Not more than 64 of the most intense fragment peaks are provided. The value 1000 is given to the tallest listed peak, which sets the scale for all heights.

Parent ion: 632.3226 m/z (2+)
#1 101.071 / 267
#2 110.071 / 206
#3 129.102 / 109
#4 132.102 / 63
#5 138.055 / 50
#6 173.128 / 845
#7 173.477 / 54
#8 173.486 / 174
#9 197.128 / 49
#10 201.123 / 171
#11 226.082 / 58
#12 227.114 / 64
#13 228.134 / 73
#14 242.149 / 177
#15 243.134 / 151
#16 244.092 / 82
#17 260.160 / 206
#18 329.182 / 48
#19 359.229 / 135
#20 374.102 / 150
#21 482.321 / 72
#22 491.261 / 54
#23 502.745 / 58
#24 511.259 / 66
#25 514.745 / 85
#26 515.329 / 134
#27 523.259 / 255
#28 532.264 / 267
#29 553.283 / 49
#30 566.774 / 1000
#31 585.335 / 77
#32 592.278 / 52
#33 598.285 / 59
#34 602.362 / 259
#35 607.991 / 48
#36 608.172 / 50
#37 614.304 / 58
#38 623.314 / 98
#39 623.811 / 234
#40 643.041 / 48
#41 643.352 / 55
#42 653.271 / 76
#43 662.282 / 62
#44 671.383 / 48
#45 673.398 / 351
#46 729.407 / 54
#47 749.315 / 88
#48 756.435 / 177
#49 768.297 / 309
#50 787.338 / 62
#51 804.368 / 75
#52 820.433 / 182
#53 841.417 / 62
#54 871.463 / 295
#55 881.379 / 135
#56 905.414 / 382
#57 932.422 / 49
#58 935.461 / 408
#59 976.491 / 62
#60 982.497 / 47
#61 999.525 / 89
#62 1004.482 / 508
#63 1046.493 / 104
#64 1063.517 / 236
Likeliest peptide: SLQDM[Oxidation]ASRVQL, 99%
PTMs: oxidation on M5
Calculated mass: 1262.6289 Da
Explained intensity: 76%
Precursor neutral mass: 1262.631 Da
Order not shown by the fragments: S1-L2
Annotation:
#1 101.071 / 267 "immonium Q"
#2 110.071 / 206 "?"
#3 129.102 / 109 "?"
#4 132.102 / 63 "y1"
#5 138.055 / 50 "?"
#6 173.128 / 845 "a2"
#7 173.477 / 54 "?"
#8 173.486 / 174 "?"
#9 197.128 / 49 "?"
#10 201.123 / 171 "b2"
#11 226.082 / 58 "?"
#12 227.114 / 64 "?"
#13 228.134 / 73 "internal-VQ"
#14 242.149 / 177 "y2-H2O"
#15 243.134 / 151 "y2-NH3"
#16 244.092 / 82 "internal-QD"
#17 260.160 / 206 "y2"
#18 329.182 / 48 "b3"
#19 359.229 / 135 "y3"
#20 374.102 / 150 "?"
#21 482.321 / 72 "?"
#22 491.261 / 54 "?"
#23 502.745 / 58 "b9^2"
#24 511.259 / 66 "?"
#25 514.745 / 85 "?"
#26 515.329 / 134 "y4"
#27 523.259 / 255 "y9-H2O^2"
#28 532.264 / 267 "y9^2"
#29 553.283 / 49 "?"
#30 566.774 / 1000 "b10^2"
#31 585.335 / 77 "y5-NH3"
#32 592.278 / 52 "?"
#33 598.285 / 59 "b6-CH4SO"
#34 602.362 / 259 "y5"
#35 607.991 / 48 "?"
#36 608.172 / 50 "?"
#37 614.304 / 58 "?"
#38 623.314 / 98 "p-H2O^2"
#39 623.811 / 234 "p-NH3^2"
#40 643.041 / 48 "?"
#41 643.352 / 55 "?"
#42 653.271 / 76 "?"
#43 662.282 / 62 "b6"
#44 671.383 / 48 "?"
#45 673.398 / 351 "y6"
#46 729.407 / 54 "?"
#47 749.315 / 88 "b7"
#48 756.435 / 177 "y7-CH4SO"
#49 768.297 / 309 "?"
#50 787.338 / 62 "?"
#51 804.368 / 75 "?"
#52 820.433 / 182 "y7"
#53 841.417 / 62 "b8-CH4SO"
#54 871.463 / 295 "y8-CH4SO"
#55 881.379 / 135 "?"
#56 905.414 / 382 "b8"
#57 932.422 / 49 "?"
#58 935.461 / 408 "y8"
#59 976.491 / 62 "a9"
#60 982.497 / 47 "?"
#61 999.525 / 89 "y9-CH4SO"
#62 1004.482 / 508 "b9"
#63 1046.493 / 104 "y9-NH3"
#64 1063.517 / 236 "y9"

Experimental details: The analysed material came from Homo sapiens. Data were acquired on peptides that had not been treated with a protease. The instrument in this experiment was Orbitrap Fusion; ions were fragmented by HCD.